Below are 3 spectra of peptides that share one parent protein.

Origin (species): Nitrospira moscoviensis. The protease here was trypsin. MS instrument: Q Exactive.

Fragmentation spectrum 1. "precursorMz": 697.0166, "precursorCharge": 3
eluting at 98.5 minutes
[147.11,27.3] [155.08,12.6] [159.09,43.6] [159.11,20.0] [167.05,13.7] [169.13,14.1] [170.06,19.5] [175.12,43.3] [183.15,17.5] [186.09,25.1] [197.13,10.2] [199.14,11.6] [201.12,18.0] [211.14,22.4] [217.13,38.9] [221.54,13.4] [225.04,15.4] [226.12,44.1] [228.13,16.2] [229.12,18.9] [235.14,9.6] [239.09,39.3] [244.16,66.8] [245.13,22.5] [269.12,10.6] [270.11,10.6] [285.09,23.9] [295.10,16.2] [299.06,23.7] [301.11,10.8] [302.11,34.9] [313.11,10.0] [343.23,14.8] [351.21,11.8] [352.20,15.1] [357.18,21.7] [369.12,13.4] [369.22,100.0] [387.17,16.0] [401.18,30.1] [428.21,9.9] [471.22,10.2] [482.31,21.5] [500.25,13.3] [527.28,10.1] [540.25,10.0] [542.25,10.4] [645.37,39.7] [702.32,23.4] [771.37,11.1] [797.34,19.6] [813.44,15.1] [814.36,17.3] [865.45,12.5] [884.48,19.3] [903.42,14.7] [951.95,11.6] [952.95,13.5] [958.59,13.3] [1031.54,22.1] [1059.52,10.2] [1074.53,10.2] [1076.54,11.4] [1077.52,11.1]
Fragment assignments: y1 147.11, y2 244.16, y3 343.23, y8 813.44, y9 884.48, y10 1031.54, b2 302.11, b3 401.18, b4 500.25, b7 814.36, b7-NH3 797.34, internal-NAD 301.11, Imm-W 159.09
Possible sequences:
- WDVVEANPFFAANADVVPK, 0.99

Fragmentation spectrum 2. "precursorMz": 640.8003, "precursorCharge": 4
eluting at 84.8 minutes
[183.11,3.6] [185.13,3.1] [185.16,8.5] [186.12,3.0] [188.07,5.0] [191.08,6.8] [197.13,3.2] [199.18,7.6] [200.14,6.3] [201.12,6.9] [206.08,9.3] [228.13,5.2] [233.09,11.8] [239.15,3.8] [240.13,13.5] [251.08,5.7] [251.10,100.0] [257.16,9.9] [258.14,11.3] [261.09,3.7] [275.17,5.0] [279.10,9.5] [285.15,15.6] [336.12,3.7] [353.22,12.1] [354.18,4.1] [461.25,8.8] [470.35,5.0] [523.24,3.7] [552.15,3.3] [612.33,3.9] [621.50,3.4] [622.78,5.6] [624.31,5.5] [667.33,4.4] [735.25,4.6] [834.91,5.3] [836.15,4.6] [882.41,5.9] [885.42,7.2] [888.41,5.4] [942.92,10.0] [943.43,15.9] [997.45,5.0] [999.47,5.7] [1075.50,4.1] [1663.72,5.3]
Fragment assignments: y2 275.17, y3 461.25, y4 624.31, y6 888.41, y14 2+ 885.42, y16 2+ 999.47, b2 279.10, b3 336.12, y2-H2O 257.16, y2-NH3 258.14, y5-H2O 2+ 354.18, b2-H2O 261.09, a2 251.10, internal-NL-CO 200.14, internal-NL 228.13, internal-GNL 285.15
Possible sequences:
- DYGNLIDTFRPGHADYTYWQK, 0.99

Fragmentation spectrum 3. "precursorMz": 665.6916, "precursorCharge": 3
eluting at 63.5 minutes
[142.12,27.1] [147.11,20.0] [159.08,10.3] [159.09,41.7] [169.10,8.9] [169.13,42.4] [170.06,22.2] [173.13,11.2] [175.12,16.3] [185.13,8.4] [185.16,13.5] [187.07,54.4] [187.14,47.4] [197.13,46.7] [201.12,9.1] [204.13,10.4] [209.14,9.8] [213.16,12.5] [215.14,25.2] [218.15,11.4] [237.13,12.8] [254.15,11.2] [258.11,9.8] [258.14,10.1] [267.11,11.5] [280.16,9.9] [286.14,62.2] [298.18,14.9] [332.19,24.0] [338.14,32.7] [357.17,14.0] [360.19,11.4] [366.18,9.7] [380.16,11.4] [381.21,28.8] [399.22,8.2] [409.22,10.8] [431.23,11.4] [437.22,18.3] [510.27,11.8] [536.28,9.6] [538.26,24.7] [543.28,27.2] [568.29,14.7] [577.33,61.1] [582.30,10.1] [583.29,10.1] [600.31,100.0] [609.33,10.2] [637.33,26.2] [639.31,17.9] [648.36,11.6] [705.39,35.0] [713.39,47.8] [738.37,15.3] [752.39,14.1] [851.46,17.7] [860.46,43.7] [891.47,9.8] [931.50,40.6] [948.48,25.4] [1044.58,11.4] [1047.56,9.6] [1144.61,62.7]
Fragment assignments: y1 147.11, y2 218.15, y3 381.21, y5 577.33, y6 648.36, y7 705.39, y8 891.47, y9 948.48, y11 1144.61, b2 215.14, b7 752.39, b8 851.46, y2-NH3 201.12, b2-H2O 197.13, b3-H2O 298.18, a2 187.14, internal-PVG 254.15, internal-AEH 338.14, internal-PVY 360.19, internal-EHV 366.18, internal-APVY 431.23, internal-PVGWGA 568.29, Imm-W 159.09
Possible sequences:
- ITTVAEHVPVGWGAPVYAK, 0.99

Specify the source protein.
Chorismate synthase (aroC, A0A0K2GA01).

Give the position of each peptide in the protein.
DYGNLIDTFRPGHADYTYWQK (94-114), WDVVEANPFFAANADVVPK (170-188), ITTVAEHVPVGWGAPVYAK (207-225).

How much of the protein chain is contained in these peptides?
Out of 386 residues, 59; that is 15%.